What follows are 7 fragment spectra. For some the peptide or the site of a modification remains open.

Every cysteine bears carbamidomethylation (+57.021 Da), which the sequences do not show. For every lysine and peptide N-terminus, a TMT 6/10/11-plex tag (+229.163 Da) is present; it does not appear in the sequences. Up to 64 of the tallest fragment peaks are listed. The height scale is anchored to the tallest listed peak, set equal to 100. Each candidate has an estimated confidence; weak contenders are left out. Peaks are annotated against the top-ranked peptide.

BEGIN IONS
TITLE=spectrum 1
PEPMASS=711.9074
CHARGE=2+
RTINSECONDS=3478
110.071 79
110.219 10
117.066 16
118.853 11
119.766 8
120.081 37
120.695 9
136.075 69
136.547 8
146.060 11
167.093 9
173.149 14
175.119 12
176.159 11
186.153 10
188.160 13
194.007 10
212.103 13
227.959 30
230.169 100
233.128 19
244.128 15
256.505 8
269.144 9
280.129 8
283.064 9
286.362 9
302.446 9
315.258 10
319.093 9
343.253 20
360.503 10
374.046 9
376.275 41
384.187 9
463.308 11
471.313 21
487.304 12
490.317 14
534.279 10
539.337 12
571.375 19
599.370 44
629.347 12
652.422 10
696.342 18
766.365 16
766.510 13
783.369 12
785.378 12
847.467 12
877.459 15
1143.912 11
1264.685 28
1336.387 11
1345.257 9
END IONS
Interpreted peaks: -
Ranking: no reliable match

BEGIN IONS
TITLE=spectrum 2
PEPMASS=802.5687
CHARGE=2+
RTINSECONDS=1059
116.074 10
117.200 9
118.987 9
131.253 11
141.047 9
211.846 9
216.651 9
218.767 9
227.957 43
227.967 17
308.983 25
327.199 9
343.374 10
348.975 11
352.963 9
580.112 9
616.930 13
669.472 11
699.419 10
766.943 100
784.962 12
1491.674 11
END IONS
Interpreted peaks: -
Ranking: no peptide assigned

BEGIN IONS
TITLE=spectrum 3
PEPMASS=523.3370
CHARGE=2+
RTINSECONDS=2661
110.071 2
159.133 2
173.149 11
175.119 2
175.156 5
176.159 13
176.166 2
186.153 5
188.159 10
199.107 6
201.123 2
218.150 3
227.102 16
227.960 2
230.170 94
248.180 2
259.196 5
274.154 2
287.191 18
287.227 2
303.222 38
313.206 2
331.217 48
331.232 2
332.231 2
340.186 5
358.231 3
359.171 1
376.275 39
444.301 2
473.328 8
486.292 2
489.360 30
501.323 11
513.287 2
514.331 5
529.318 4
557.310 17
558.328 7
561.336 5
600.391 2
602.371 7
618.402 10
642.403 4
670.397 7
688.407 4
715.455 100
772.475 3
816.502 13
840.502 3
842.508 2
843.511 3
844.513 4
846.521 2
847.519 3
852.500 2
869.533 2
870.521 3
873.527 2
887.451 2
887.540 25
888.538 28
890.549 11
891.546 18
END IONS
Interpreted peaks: y1 at 175.119 | y4 at 501.323 | y5 at 602.371 | y6^2 at 358.231 | b1 at 331.217 | b2 at 444.301 | b5 at 715.455 | y2-H2O at 313.206 | a1 at 303.222 | precursor-H2O^2 at 514.331 | tag ion at 230.170
Ranking: {"TITAVRR": 0.25}

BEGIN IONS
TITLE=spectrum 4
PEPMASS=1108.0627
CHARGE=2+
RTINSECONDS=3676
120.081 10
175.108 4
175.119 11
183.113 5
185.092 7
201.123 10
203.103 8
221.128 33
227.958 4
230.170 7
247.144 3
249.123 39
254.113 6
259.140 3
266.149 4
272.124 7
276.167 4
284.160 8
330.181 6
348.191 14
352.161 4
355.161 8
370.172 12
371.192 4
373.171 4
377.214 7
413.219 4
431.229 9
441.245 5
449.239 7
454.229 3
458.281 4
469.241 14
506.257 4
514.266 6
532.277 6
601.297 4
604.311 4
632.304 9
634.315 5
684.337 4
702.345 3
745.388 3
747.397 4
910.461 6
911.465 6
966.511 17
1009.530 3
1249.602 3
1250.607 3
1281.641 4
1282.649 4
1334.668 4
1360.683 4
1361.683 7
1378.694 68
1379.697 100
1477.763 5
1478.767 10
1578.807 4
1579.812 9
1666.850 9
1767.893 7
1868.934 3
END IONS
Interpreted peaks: y1 at 175.119 | y9 at 966.511 | b2 at 458.281 | b9 at 1249.602 | y10-H2O^2 at 532.277 | tag ion at 230.170 | b9 iso1 at 1250.607
Ranking: {"VEWNGVYGDPPQQAVNGR": 0.25}

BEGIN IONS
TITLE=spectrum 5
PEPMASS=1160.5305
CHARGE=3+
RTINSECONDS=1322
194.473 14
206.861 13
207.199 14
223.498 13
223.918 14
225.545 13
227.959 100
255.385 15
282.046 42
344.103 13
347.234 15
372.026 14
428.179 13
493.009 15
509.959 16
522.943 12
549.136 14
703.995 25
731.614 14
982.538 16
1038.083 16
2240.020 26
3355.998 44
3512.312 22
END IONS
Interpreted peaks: -
Ranking: no peptide assigned

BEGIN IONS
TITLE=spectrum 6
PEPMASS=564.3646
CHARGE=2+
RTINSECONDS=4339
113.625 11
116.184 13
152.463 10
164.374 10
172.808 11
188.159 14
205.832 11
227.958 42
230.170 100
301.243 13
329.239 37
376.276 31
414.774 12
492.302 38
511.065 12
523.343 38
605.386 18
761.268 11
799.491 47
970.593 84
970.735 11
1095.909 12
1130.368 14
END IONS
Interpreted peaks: -
Ranking: unassigned

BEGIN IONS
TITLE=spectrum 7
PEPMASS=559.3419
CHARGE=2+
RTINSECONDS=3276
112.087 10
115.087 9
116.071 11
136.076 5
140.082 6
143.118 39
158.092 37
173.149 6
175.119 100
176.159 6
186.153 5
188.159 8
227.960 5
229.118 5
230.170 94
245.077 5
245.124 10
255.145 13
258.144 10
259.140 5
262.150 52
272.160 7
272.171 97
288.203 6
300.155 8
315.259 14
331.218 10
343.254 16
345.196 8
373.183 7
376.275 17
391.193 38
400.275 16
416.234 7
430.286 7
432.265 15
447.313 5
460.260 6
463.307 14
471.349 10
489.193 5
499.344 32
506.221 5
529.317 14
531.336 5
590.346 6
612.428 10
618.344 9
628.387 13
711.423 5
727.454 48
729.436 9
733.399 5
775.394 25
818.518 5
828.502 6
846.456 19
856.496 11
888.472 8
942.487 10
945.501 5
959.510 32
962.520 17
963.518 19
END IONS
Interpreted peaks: y1 at 175.119 | b2 at 416.234 | b3 at 529.317 | b4 at 628.387 | b5 at 729.436 | y1-NH3 at 158.092 | y2-NH3 at 259.140 | b5-H2O at 711.423 | immonium R-NH3 at 112.087 | tag ion at 230.170
Ranking: {"GELVTLTR": 0.80}

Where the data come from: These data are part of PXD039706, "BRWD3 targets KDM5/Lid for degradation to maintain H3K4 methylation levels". Sample species: Drosophila melanogaster. Recorded for this sample: material: embryos; time: 18-24 h after egg laying; extract: anti-HA immunoprecipitation; mixed conditions: BRWD3-HA IP and Oregon-R control IP, 3 replicates each. Enzyme used for proteolysis: trypsin. Instrument: Orbitrap Fusion; fragmentation: HCD.